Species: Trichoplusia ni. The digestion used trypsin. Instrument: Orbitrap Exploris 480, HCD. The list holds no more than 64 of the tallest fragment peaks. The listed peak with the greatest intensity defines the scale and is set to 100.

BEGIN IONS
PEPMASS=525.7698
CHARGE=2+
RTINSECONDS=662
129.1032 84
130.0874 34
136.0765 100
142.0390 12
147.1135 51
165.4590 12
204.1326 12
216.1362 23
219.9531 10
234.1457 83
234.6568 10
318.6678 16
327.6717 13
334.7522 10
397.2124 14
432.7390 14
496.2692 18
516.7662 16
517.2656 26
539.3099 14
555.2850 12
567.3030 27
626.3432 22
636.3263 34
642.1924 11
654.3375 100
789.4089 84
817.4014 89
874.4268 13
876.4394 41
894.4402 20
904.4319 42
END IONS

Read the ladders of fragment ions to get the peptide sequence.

Precursor m/z 525.7698, charge 2+, neutral mass 1049.525 Da.

Starting from water plus a proton (19.018), the y series reads from the C-terminus:
y1 147.1135: +128.0957 = K
y2 234.1457: +87.0322 = S
y3 397.2124: +163.0667 = Y
y5 555.2850: +158.0726 = a gap, perhaps A + S, or G + T
y ion 894.4402: +339.1552 = an unresolved gap
End of the y ladder to MH+: 156.09 = R

Reading from the N-terminal end, the b series starts at a proton (1.007):
b ion 496.2692: +495.2619 = an unresolved gap
b ion 567.3030: +71.0338 = A
b ion 654.3375: +87.0345 = S
b ion 817.4014: +163.0639 = Y
b ion 904.4319: +87.0305 = S
End of the b ladder to MH+ - H2O: 128.09 = K

That gives R[339.1552]ASYSK; these steps do not settle the rest.

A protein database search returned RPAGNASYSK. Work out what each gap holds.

339.1552 = PAGN (calculated 339.154)
Peptide mass: 1049.525 Da (calculated).

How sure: confident, 99%
Fragment ions:
y1-H2O 129.1032
y1-NH3 130.0874
Imm-Y 136.0765
y1 147.1135
y2-H2O 216.1362
y2 234.1457
b7-H2O++ 318.6678
b7++ 327.6717
y3 397.2124
b5 496.2692
p-H2O++ 516.7662
p-NH3++ 517.2656
a6 539.3099
y5 555.2850
b6 567.3030
a7 626.3432
b7-H2O 636.3263
b7 654.3375
a8 789.4089
b8 817.4014
y9-H2O 876.4394
y9 894.4402
b9 904.4319